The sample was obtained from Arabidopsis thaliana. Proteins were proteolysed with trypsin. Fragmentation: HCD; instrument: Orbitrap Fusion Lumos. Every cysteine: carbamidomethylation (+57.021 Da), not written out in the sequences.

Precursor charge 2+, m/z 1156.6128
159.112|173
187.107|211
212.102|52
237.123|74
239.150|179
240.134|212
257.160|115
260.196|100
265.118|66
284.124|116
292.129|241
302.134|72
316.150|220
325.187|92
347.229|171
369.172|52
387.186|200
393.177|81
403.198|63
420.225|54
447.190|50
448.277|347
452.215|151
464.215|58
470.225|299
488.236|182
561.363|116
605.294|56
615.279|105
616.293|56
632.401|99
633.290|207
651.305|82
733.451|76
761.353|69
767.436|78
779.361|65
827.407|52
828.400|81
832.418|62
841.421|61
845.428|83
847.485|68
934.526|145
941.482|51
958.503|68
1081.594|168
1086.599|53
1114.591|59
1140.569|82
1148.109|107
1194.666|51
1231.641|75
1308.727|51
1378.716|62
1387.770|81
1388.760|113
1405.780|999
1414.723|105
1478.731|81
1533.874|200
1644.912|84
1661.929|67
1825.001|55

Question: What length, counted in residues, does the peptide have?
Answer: A total of 21 residues.

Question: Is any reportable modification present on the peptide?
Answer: None to report.

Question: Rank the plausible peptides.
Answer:
  SVEATYQKPNIFSNTAITSLK - 0.99

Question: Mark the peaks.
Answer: 260.196 [y2+], 347.229 [y3+], 448.277 [y4+], 561.363 [y5+], 632.401 [y6+], 733.451 [y7+], 847.485 [y8+], 934.526 [y9+], 1081.594 [y10+], 1194.666 [y11+], 1308.727 [y12+], 1405.780 [y13+], 1533.874 [y14+], 767.436 [y14++], 1661.929 [y15+], 1825.001 [y16+], 187.107 [b2+], 316.150 [b3+], 387.186 [b4+], 488.236 [b5+], 651.305 [b6+], 779.361 [b7+], 1231.641 [b11+], 1378.716 [b12+], 1387.770 [y13-H2O+], 1388.760 [y13-NH3+], 1644.912 [y15-NH3+], 369.172 [b4-H2O+], 470.225 [b5-H2O+], 633.290 [b6-H2O+], 761.353 [b7-H2O+], 832.418 [b15-NH3++], 159.112 [a2+], 1148.109 [precursor-NH3++], 212.102 [internal PN], 237.123 [internal TY-CO], 257.160 [internal QK], 265.118 [internal TY], 284.124 [internal EAT-H2O], 292.129 [internal YQ], 302.134 [internal EAT], 325.187 [internal PNI], 393.177 [internal TYQ], 420.225 [internal YQK], 464.215 [internal ATYQ]

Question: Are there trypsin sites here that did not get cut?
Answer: No missed cleavages.

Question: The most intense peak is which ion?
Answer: At m/z 1405.780: y13+, corresponding to the last 13 residues (PNIFSNTAITSLK), charge 1+.

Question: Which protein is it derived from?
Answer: Jacalin-related lectin 22 (JAL22, O80950), residues 233 to 253 (not unique: other genes encoding it, 3).

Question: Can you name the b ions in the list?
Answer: b2, b3, b4, b5, b6, b7, b11 and b12.